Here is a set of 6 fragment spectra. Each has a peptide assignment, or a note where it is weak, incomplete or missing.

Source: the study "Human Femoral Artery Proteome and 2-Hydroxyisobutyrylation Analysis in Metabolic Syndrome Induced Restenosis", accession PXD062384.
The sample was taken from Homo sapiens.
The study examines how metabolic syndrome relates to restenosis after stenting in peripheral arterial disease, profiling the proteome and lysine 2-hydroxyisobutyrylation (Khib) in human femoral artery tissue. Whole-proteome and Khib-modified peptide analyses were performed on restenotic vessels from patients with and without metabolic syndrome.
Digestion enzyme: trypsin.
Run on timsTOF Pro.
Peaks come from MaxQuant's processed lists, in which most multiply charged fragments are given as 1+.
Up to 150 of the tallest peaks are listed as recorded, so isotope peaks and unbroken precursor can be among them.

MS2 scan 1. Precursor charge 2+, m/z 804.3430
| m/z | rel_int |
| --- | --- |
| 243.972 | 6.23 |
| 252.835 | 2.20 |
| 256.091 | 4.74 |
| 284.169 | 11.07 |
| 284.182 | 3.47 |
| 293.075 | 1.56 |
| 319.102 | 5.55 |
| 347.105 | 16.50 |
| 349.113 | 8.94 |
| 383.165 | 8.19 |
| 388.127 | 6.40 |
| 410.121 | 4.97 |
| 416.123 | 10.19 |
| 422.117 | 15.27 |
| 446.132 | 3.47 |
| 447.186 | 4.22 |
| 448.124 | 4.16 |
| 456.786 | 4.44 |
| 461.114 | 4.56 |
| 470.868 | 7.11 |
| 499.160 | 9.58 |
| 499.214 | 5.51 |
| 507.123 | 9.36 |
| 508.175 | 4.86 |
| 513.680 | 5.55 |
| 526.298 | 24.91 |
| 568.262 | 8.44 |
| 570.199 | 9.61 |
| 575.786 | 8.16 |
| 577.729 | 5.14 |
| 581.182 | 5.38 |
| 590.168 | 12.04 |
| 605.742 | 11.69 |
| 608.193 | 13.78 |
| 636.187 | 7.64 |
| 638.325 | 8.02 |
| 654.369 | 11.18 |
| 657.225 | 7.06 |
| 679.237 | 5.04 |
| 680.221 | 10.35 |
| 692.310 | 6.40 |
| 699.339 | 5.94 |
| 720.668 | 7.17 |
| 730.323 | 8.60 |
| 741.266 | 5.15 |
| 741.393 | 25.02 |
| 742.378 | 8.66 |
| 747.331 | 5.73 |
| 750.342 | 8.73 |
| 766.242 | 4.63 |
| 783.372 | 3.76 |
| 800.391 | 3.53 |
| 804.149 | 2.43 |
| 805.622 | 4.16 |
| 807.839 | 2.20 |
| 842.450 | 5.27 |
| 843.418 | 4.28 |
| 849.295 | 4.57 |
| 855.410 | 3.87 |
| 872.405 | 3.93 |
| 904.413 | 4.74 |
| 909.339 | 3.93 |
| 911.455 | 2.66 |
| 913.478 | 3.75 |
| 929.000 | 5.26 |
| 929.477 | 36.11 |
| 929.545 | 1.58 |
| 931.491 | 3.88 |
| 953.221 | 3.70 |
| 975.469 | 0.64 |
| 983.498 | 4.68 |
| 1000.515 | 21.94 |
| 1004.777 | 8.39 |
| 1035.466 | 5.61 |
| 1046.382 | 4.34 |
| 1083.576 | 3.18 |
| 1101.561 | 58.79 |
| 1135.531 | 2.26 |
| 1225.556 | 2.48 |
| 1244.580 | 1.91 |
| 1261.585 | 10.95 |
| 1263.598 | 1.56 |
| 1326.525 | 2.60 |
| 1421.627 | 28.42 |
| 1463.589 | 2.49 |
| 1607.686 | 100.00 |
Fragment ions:
  284.169 y2 +HK
  526.298 y4 +EL
  654.369 y5 +Q
  741.393 y6 +S
  842.450 y7 +T
  929.477 y8 +S
  1000.515 y9 +A
  1101.561 y10 +T
  1261.585 y11 +C[Carbamidomethyl]
  1421.627 y12 +C[Carbamidomethyl]
  347.105 b3 +N[Deamidated]AC[Carbamidomethyl]
  507.123 b4 +C[Carbamidomethyl]
  608.193 b5 +T
  766.242 b7 +AS
  911.455 y8-H2O
  983.498 y9-NH3
  1244.580 y11-NH3
  590.168 b5-H2O
  849.295 b8-H2O
  319.102 a3
  1607.686 parent
  422.117 C[Carbamidomethyl]C[Carbamidomethyl]T internal
ID: N[Deamidated]AC[Carbamidomethyl]C[Carbamidomethyl]TASTSQELHK 90%
Mods: deamidation on N1, carbamidomethylation on C3 and carbamidomethylation on C4

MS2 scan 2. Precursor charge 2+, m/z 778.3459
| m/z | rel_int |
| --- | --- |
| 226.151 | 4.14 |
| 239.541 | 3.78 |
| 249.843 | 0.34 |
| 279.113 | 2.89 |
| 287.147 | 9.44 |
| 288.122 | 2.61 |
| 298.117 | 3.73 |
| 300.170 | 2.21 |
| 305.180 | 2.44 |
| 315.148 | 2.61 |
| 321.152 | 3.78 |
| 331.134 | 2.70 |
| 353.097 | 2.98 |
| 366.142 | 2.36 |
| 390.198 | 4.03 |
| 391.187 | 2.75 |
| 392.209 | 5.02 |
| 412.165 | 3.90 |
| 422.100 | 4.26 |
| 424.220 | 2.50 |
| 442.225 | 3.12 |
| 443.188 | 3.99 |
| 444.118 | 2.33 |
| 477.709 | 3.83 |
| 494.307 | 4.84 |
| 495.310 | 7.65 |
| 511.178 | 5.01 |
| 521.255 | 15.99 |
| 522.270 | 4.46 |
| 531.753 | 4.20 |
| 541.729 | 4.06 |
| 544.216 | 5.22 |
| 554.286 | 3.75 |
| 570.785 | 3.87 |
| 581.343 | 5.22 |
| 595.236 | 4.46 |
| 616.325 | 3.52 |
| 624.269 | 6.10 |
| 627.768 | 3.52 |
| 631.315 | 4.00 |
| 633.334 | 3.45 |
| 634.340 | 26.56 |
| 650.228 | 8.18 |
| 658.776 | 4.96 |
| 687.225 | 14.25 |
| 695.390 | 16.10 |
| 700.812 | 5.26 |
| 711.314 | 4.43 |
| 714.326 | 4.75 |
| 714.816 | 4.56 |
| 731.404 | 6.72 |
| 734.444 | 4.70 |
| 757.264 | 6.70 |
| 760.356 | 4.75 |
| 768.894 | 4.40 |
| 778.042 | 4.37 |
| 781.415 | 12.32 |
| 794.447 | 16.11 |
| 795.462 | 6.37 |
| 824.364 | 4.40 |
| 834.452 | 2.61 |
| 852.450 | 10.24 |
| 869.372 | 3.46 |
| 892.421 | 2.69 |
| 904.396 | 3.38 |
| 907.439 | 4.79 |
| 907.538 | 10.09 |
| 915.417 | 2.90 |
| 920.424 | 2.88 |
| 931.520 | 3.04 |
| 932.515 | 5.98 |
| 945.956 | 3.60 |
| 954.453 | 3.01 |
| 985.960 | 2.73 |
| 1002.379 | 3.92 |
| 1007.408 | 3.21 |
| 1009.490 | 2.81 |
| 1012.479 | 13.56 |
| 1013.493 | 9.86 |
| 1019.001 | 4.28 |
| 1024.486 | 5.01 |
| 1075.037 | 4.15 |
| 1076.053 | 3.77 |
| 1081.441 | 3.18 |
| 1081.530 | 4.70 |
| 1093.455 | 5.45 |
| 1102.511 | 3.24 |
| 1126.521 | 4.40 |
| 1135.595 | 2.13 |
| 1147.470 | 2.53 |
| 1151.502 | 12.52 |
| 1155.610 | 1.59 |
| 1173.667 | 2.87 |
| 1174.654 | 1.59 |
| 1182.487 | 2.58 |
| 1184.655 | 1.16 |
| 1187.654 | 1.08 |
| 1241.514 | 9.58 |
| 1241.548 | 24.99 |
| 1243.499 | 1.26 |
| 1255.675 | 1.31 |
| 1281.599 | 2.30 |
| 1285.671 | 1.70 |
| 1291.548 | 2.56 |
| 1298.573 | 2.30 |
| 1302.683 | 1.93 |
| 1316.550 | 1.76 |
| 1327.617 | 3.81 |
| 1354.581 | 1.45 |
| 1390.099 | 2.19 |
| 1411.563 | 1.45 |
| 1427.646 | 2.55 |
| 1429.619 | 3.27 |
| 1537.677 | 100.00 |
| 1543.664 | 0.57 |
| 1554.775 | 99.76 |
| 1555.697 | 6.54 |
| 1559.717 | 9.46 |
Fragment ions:
  305.180 y3 +SAK
  392.209 y4 +S
  521.255 y5 +E
  634.340 y6 +L
  781.415 y7 +F
  852.450 y8 +A
  1012.479 y9 +C[Carbamidomethyl]
  1126.521 y10 +N
  1241.548 y11 +N[Deamidated]
  1427.646 y12 +W
  714.326 y12(2+)
  315.148 b2 +QW
  544.216 b4 +N[Deamidated]N
  616.325 y6-H2O
  834.452 y8-H2O
  298.117 b2-NH3
  412.165 b3-H2O
  687.225 b5-NH3
  757.264 b6-H2O
  1147.470 b9-NH3
  287.147 a2
  1555.697 parent
ID: QWN[Deamidated]NC[Carbamidomethyl]AFLESSAK 95%
Mods: deamidation on N3 and carbamidomethylation on C5

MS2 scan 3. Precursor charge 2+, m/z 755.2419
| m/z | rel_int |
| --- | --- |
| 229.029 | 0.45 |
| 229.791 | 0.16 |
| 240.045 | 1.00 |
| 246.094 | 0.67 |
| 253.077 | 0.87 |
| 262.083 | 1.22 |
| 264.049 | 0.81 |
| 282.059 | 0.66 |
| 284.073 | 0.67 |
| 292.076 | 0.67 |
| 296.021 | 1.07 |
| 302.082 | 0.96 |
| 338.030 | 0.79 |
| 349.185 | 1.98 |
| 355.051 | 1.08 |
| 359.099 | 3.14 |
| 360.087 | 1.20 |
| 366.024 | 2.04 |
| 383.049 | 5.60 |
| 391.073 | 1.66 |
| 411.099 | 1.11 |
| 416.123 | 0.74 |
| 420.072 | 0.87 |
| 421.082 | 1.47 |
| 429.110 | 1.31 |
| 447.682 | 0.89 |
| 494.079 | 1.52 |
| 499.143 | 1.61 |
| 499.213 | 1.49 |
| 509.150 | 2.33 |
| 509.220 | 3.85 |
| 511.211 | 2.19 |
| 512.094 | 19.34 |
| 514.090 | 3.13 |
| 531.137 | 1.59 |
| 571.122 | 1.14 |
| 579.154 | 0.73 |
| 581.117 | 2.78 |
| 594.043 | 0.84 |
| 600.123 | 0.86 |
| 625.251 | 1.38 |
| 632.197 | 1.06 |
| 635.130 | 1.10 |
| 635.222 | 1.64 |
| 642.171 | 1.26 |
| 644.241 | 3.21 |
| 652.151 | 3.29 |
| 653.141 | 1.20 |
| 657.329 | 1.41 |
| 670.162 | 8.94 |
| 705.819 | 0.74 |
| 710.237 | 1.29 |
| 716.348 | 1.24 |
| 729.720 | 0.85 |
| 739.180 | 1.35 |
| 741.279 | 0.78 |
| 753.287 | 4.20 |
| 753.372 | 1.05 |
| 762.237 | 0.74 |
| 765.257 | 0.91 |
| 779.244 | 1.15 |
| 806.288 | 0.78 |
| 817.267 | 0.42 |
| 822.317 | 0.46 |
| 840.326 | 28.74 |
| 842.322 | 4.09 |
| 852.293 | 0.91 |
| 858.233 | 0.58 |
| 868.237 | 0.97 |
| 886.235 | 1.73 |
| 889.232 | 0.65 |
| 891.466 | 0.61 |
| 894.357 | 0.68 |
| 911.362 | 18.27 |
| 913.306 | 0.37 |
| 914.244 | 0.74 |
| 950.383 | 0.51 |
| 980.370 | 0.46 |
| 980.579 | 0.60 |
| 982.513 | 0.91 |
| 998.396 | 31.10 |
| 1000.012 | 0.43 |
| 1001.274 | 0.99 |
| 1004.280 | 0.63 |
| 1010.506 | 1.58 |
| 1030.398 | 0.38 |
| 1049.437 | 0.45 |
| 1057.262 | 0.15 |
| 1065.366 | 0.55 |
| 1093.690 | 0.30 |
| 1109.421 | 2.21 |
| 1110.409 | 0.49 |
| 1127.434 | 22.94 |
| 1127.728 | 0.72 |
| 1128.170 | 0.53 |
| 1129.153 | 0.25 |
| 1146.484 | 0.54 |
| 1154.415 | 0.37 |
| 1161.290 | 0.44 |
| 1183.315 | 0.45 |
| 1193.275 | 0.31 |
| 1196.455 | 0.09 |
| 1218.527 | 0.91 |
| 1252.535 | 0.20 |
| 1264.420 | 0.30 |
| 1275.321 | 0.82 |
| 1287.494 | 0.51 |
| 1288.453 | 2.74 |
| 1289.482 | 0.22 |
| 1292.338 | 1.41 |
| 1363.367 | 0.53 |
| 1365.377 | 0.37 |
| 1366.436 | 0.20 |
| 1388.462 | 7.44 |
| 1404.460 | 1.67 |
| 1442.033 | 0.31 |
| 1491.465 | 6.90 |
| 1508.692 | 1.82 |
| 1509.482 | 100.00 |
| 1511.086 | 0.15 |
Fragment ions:
  349.185 y3 +MAK
  509.220 y4 +C[Carbamidomethyl]
  753.287 y6 +ED
  840.326 y7 +S
  911.362 y8 +A
  998.396 y9 +S
  1127.434 y10 +E
  644.241 y11(2+) +C[Carbamidomethyl]
  383.049 b2 +C[Cysteinyl]C[Carbamidomethyl]
  512.094 b3 +E
  670.162 b5 +SA
  886.235 b7 +SE
  1001.274 b8 +D
  1161.290 b9 +C[Carbamidomethyl]
  1292.338 b10 +M
  1363.367 b11 +A
  822.317 y7-H2O
  980.370 y9-H2O
  1109.421 y10-H2O
  1110.409 y10-NH3
  635.222 y11-H2O(2+)
  494.079 b3-H2O
  581.117 b4-H2O
  652.151 b5-H2O
  739.180 b6-H2O
  868.237 b7-H2O
  355.051 a2
  642.171 a5
  1509.482 parent
  292.076 C[Carbamidomethyl]M internal
ID: C[Cysteinyl]C[Carbamidomethyl]ESASEDC[Carbamidomethyl]MAK 90%
Mods: cysteinylation on C1, carbamidomethylation on C2 and carbamidomethylation on C9
Protein: Vitamin D-binding protein (GC, P02774)

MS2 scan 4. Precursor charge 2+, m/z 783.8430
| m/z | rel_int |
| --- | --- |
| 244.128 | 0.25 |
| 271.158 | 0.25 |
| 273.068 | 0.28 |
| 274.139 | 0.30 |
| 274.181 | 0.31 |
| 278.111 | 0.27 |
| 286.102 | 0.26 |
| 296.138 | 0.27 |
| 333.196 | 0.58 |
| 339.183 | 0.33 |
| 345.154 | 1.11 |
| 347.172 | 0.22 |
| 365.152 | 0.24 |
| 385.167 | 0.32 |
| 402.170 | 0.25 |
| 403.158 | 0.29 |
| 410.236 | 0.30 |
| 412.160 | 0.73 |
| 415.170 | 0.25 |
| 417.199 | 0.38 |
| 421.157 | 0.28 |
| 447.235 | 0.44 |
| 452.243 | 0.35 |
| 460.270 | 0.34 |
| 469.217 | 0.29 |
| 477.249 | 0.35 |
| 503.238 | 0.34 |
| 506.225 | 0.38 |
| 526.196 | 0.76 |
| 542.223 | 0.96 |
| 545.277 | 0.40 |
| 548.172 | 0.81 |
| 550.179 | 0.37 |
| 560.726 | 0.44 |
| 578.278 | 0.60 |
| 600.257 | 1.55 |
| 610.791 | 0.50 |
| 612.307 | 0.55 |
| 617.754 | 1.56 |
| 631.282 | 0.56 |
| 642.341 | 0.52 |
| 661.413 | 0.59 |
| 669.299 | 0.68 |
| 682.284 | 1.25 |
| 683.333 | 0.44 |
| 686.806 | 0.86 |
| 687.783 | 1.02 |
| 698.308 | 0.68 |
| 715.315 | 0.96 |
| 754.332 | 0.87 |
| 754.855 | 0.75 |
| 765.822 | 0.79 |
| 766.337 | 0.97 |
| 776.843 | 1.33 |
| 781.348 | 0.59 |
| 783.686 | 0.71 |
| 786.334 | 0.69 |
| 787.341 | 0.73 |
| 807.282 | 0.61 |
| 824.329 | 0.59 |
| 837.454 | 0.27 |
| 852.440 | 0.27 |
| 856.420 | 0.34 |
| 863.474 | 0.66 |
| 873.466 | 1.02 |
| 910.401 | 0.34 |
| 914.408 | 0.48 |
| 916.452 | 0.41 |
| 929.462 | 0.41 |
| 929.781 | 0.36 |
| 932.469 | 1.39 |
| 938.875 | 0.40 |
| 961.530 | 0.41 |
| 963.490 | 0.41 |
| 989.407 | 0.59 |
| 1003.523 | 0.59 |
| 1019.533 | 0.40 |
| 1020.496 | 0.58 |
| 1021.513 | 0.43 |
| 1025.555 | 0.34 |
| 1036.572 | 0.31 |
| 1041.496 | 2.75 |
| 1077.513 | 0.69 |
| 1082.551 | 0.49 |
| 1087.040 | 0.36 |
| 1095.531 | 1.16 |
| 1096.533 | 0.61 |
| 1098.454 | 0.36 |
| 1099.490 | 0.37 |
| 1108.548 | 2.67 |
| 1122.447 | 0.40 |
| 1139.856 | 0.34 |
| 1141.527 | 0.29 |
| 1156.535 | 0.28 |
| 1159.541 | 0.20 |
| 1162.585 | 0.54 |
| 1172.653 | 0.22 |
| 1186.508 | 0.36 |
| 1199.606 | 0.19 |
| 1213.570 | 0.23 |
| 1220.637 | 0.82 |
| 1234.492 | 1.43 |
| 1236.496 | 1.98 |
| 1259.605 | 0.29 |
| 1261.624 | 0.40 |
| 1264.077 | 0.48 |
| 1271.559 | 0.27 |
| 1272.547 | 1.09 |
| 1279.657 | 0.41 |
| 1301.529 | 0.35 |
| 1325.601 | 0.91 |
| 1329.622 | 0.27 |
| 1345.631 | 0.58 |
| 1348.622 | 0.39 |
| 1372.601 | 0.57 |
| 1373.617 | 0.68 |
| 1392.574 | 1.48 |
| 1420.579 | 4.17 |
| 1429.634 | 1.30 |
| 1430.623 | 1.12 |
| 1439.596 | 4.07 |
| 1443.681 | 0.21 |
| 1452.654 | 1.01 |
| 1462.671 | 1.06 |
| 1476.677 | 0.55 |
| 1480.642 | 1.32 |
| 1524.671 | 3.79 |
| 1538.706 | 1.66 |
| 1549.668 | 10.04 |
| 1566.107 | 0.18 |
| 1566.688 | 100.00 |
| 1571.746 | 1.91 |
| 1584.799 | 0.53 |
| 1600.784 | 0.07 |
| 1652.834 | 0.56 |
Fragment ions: nothing assigned
ID: unknown

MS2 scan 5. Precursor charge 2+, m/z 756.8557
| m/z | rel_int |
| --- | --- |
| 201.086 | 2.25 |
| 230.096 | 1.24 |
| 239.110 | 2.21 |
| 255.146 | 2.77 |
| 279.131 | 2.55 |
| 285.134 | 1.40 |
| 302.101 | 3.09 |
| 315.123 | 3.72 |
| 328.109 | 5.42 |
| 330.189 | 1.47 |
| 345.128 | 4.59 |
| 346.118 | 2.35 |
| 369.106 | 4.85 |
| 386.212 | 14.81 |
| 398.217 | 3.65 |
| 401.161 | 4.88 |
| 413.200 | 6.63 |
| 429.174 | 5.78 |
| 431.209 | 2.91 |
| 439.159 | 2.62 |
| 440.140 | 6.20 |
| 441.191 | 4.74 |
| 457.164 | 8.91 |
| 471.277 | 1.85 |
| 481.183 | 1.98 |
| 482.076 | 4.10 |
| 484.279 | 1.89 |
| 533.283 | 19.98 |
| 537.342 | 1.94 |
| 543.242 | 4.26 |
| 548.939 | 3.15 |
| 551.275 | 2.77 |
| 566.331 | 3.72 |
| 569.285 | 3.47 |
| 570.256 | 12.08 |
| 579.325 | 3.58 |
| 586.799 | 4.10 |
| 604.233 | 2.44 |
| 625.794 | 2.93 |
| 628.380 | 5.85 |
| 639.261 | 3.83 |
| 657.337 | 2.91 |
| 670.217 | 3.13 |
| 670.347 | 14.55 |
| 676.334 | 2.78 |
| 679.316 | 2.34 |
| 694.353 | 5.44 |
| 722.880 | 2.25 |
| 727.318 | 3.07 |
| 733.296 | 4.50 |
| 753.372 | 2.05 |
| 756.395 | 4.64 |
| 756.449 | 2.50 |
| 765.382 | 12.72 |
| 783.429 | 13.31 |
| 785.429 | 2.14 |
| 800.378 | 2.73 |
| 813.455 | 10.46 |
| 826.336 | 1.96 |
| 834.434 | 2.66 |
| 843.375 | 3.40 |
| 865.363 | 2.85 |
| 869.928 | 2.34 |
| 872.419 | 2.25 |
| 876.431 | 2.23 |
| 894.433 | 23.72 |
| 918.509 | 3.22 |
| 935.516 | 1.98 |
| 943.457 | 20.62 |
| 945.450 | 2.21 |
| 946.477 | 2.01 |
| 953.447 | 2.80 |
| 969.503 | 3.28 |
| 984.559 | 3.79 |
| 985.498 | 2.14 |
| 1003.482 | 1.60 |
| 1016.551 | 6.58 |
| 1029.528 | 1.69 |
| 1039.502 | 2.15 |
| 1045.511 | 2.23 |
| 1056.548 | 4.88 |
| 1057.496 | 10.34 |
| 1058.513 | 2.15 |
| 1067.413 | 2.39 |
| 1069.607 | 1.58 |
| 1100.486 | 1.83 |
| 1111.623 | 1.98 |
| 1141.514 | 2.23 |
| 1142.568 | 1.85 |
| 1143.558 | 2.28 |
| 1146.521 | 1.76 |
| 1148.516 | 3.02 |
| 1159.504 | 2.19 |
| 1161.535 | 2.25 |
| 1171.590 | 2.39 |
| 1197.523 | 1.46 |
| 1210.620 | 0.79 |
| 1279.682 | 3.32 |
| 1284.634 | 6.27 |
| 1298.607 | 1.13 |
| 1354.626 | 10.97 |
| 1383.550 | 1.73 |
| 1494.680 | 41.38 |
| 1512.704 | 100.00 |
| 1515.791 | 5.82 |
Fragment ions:
  386.212 y3 +NPR
  533.283 y4 +F
  670.347 y5 +H
  783.429 y6 +L
  943.457 y7 +C[Carbamidomethyl]
  1056.548 y8 +L
  1284.634 y10 +NN
  457.164 b4
  570.256 b5 +L
  843.375 b7 +C[Carbamidomethyl]L
  255.146 y2-NH3
  1039.502 y8-NH3
  1354.626 y11-NH3
  439.159 b4-H2O
  440.140 b4-NH3
  826.336 b7-NH3
  201.086 a2
  429.174 a4
  1512.704 parent
ID: [Delta:H(2)C(2)]-DSNNLC[Carbamidomethyl]LHFNPR 85%
Mods: an acetaldehyde adduct on the N-terminus and carbamidomethylation on C6
Protein: Galectin-1 (LGALS1, P09382)

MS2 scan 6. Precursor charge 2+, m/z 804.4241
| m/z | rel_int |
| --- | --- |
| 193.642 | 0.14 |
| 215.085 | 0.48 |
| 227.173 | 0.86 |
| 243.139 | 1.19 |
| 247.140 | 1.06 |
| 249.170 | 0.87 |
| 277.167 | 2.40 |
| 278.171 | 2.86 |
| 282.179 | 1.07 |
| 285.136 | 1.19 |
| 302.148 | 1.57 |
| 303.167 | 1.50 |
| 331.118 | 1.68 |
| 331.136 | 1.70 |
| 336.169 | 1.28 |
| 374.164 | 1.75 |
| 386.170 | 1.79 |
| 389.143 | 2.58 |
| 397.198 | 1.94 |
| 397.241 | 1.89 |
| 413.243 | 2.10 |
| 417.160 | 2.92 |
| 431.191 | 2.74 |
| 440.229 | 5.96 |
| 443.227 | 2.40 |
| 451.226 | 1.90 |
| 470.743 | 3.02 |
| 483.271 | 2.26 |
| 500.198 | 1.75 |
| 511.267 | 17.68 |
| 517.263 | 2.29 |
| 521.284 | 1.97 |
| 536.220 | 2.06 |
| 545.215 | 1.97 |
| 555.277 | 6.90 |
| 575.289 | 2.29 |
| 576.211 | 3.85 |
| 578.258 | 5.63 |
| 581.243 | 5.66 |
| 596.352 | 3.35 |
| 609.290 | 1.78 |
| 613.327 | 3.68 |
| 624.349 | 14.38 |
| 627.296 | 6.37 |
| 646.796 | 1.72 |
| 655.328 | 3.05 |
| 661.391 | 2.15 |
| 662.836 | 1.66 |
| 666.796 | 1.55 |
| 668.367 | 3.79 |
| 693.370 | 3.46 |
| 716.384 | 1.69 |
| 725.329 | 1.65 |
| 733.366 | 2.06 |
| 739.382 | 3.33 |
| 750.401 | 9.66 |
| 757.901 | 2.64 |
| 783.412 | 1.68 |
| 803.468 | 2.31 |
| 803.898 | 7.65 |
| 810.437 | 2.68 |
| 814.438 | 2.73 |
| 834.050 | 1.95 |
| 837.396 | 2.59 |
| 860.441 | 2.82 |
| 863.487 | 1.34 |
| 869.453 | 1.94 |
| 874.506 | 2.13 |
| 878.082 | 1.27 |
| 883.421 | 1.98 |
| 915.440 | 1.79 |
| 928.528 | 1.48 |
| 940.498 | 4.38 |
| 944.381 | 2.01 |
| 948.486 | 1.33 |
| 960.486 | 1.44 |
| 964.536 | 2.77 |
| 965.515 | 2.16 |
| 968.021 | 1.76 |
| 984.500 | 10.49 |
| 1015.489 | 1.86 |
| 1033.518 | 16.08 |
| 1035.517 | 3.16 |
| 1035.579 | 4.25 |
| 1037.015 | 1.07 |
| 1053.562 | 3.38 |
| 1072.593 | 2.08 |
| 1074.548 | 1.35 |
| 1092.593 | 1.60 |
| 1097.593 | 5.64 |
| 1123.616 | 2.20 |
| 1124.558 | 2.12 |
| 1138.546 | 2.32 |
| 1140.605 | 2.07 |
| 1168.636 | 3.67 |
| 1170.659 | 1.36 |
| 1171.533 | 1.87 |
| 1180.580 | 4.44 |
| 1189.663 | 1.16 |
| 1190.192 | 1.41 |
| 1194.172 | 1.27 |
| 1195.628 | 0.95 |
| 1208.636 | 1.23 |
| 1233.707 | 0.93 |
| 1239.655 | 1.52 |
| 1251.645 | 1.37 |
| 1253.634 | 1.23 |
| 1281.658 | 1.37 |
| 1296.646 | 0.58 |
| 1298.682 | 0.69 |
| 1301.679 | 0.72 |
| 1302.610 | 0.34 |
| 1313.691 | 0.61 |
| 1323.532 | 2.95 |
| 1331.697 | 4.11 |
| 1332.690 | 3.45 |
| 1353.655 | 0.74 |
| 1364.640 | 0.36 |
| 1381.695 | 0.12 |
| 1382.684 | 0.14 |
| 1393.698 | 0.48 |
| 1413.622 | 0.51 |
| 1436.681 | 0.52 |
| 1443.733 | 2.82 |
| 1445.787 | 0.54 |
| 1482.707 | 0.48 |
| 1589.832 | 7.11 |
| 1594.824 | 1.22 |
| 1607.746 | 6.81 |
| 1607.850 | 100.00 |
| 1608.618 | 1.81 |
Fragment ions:
  555.277 y5
  668.367 y6 +L
  810.437 y8 +AA
  984.500 y10 +SS
  1097.593 y11 +I
  1168.636 y12 +A
  1331.697 y13 +Y
  277.167 b2 +[Delta:H(2)C(2)]-HI
  440.229 b3 +Y
  511.267 b4 +A
  624.349 b5 +I
  869.453 b8 +SSA
  940.498 b9 +A
  470.743 b9(2+)
  1053.562 b10 +L
  1140.605 b11 +S
  1298.682 b13 +AS
  451.226 y4-NH3
  1313.691 y13-H2O
  693.370 b6-H2O
  1035.579 b10-H2O
  1443.733 b14-H2O
  249.170 a2
  483.271 a4
  596.352 a5
  1607.850 parent
  1332.690 y13 13C
ID: [Delta:H(2)C(2)]-HIYAISSAALSASYK 85%
Mods: an acetaldehyde adduct on the N-terminus
Protein: Apolipoprotein B-100 (APOB, P04114)